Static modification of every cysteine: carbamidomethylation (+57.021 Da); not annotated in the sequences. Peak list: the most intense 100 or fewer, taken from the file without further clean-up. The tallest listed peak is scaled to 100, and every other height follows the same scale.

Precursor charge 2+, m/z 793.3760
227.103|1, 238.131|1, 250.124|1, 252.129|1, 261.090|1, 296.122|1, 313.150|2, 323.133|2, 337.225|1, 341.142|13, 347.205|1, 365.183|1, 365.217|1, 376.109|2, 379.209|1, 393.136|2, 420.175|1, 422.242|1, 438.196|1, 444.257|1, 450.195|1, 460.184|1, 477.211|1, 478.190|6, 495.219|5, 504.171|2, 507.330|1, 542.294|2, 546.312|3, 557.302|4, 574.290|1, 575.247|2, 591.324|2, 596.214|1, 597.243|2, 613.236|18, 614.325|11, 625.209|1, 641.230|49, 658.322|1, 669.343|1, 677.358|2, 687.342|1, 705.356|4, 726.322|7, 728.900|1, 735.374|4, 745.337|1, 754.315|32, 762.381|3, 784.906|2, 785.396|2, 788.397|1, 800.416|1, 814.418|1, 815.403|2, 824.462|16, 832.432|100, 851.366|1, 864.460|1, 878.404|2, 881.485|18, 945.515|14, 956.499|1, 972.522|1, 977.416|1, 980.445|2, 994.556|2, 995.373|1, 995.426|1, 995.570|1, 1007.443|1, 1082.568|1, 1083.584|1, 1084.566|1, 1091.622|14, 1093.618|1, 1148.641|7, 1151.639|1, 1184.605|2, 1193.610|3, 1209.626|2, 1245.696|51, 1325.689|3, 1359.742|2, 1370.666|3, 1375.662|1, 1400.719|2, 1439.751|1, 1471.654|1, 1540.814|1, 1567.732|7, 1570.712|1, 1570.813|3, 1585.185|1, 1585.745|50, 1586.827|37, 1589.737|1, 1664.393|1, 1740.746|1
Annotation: 832.432 [y8], 1585.745 [prec], 641.230 [b5], 754.315 [b6], 613.236 [a5], 945.515 [y9], 726.322 [a6], 735.374 [y7], 1193.610 [y11], 393.136 [b3], 376.109 [b3-NH3], 591.324 [y5], 504.171 [b4], 815.403 [y8-NH3], 1082.568 [y10], 814.418 [y8-H2O], 995.426 [b9], 477.211 [DQ[Ammonia-loss]HI internal], 851.366 [b7], 977.416 [b9-H2O], 574.290 [y5-NH3], 261.090 [b2-NH3], 347.205 [y3]
Peptide: YNDQ[Ammonia-loss]HIPGSPFTAR
Confidence in the match: 25%
Other contenders: YN[Ammonia-loss]DQHIPGSPFTAR, 10%
The site of the modification is ambiguous.

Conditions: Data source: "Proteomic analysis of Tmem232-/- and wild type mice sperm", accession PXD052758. Source species: Mus musculus. Conditions of this sample: material: sperm from caudal epididymis; time: 8 weeks old; multiplexed genotypes: Tmem232 knockout and wild type. The proteins underwent trypsin digestion. Tandem mass spectra were obtained on timsTOF Pro. These are deconvoluted peaks, so an ion of higher charge, the precursor included, can appear at its 1+ m/z.